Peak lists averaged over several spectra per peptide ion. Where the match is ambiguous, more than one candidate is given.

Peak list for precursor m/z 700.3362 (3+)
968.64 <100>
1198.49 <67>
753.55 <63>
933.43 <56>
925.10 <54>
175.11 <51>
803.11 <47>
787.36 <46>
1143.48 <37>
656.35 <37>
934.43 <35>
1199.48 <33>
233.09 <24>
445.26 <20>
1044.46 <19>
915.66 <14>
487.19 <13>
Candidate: YSEDVGHIHQGLNFEPTR
ID confidence: 0.90
Calculated mass: 2097.9868 Da; Backbone bonds with an ion: 8 of 17
Fragment assignments:
- y1, 175.11
- b2-H2O, 233.09
- y11 2+, 656.35
- y13 2+, 753.55
- y14 2+, 803.11
- y8-H2O or y16-H2O 2+, 915.66
- y16 2+, 925.10
- y8, 933.43
- y8 isotope, 934.43
- y17 2+, 968.64
- y9-NH3, 1044.46
- y10, 1198.49
- y10 isotope, 1199.48

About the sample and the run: Species: Zea mays. Note that fragmentation was by HCD. Fragments were measured at unit resolution, so match them within 0.5 m/z.